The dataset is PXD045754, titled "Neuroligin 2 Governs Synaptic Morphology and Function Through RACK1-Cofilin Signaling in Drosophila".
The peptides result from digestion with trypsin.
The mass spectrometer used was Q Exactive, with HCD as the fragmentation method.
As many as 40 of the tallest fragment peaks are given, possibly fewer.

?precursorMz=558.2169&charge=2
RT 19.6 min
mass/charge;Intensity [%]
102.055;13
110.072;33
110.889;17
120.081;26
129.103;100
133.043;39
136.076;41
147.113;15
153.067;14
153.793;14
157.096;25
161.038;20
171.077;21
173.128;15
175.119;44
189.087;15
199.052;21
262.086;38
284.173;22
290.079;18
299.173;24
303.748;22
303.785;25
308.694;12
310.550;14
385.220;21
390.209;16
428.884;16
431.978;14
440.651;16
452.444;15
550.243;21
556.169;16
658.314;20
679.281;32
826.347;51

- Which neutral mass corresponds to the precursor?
  The expression (m/z − 1.00728) × 2 evaluates to 1114.419 Da.

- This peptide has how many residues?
  Length: 8 residues.

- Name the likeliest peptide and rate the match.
  #1 C(+57.02)EFEC(+57.02)SQR (99%)

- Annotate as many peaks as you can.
  102.055 imm E, 120.081 imm F, 133.043 a_1, 175.119 y_1, 262.086 a_2, 290.079 b_2, 390.209 y_3, 550.243 y_4, 679.281 y_5, 826.347 y_6

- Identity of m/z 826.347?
  Assignment for m/z 826.347: y_6, i.e. the last 6 residues (FECSQR), charge 1+.